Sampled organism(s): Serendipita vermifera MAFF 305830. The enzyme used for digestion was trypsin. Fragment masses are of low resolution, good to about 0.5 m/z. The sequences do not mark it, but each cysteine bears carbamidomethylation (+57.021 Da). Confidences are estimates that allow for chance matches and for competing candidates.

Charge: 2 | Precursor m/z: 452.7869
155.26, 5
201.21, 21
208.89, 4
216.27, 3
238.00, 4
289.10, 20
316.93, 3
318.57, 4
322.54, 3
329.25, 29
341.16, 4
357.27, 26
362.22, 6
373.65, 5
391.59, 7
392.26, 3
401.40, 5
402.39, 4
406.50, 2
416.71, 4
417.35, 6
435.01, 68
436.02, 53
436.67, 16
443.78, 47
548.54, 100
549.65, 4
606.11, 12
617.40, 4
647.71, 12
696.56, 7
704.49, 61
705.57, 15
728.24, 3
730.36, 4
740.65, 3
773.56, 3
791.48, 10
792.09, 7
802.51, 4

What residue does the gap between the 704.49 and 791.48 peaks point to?
The gap is 86.99, which matches serine (S), residue mass 87.03.

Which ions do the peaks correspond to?
401.40: y(3) +ILR, 548.54: y(4) +F, 704.49: y(6) +GV, 791.48: y(7) +S, 201.21: b(2) +IS, 357.27: b(4) +GV, 617.40: b(6) +FI, 773.56: y(7)-H2O, 329.25: a(4), 443.78: parent-H2O 2+, 549.65: y(4) 13C, 705.57: y(6) 13C

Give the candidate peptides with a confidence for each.
1. ISGVFILR - firm, 99%

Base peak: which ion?
The peak at m/z 548.54 is y(4): the last 4 residues (FILR), charge 1+.

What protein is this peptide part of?
Elongation factor 1-gamma (M408DRAFT_75828, A0A0C3AX39), residues 355 to 362.